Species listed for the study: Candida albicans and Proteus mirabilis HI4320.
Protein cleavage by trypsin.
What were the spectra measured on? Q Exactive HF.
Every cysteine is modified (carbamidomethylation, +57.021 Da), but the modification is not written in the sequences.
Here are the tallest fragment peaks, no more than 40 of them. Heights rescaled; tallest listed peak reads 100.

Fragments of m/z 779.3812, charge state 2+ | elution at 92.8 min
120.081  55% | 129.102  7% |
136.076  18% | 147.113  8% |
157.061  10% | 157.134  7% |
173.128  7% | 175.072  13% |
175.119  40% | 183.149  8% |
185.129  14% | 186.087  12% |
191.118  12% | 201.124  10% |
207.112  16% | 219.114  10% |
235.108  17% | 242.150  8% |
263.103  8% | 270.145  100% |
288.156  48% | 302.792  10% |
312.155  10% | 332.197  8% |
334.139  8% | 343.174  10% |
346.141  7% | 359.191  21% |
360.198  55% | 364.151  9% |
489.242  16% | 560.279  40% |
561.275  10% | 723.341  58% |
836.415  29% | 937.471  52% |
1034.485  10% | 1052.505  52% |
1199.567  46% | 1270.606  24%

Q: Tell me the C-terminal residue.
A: Arginine, symbol R.

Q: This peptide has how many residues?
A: The peptide has 14 residues.

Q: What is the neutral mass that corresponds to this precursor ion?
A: Taking the proton mass 1.00728 off the m/z and then multiplying by 2 gives 1556.748 Da.

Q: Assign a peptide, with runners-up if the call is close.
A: SSLAFDTLYAEGQR [very strong, 99%]

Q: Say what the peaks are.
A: b3-H2O at 270.145, y6 at 723.341, y3 at 360.198, immonium F at 120.081, y8 at 937.471, y9 at 1052.505, b3 at 288.156, y10 at 1199.567, y1 at 175.119, y5 at 560.279, y7 at 836.415, y11 at 1270.606, b4 at 359.191, immonium Y at 136.076, internal-YA at 235.108, y4 at 489.242, internal-YA-CO at 207.112, internal-LA at 185.129, b2 at 175.072, internal-AF-CO at 191.118, internal-GQ at 186.087, y9-H2O at 1034.485, y3-NH3 at 343.174, b2-H2O at 157.061, internal-SL at 201.124, internal-AF at 219.114, internal-FDT at 364.151, internal-FD at 263.103, internal-AFD at 334.139, internal-LAF at 332.197, internal-FDT-H2O at 346.141, internal-LA-CO at 157.134, internal-SL-CO at 173.128

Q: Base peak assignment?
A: The peak at m/z 270.145 comes from b3-H2O, that is, the first 3 residues (SSL), charge 1+ after loss of water.

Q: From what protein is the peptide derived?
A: UvrABC system protein A (uvrA, P28009, Proteus mirabilis), residues 38 to 51; the same sequence is also encoded elsewhere (other genes: 2).

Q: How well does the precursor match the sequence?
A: We calculate m/z 779.3808, so the error is +0.5 ppm.

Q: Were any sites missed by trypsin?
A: None.